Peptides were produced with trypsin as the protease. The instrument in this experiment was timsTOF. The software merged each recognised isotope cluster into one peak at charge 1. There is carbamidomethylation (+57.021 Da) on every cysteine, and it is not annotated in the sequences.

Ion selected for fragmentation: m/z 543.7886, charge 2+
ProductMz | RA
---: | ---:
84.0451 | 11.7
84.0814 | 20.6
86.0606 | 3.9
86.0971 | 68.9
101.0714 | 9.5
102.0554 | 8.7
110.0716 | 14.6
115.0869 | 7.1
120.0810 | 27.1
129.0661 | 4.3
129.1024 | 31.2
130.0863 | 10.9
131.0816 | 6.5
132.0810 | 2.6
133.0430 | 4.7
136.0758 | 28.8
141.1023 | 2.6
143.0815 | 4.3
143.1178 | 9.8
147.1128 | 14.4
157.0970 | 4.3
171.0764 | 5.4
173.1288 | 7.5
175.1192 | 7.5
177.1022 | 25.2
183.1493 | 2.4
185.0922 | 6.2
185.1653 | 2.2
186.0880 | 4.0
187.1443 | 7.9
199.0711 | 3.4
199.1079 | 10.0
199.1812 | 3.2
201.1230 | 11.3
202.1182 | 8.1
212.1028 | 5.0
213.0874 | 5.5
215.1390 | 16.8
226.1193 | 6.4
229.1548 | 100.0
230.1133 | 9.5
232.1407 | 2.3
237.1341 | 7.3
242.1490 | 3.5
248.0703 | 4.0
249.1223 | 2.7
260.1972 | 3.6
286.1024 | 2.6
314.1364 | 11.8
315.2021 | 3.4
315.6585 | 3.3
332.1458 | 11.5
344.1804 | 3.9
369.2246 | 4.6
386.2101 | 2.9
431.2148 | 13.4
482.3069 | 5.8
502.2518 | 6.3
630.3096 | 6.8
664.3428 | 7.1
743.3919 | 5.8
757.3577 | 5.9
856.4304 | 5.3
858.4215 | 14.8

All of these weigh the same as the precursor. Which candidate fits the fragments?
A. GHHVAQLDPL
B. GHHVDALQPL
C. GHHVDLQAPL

Option A: GHHVAQLDPL.

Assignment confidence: 0.99
Peak identities: 229.1548 -> y2, 344.1804 -> y3, 332.1458 -> b3, 431.2148 -> b4, 502.2518 -> b5, 630.3096 -> b6, 315.6585 -> b6(2+), 743.3919 -> b7, 858.4215 -> b8, 314.1364 -> b3-18, 84.0451 -> immonium Q-17, 86.0971 -> immonium L/I, 101.0714 -> immonium Q, 110.0716 -> immonium H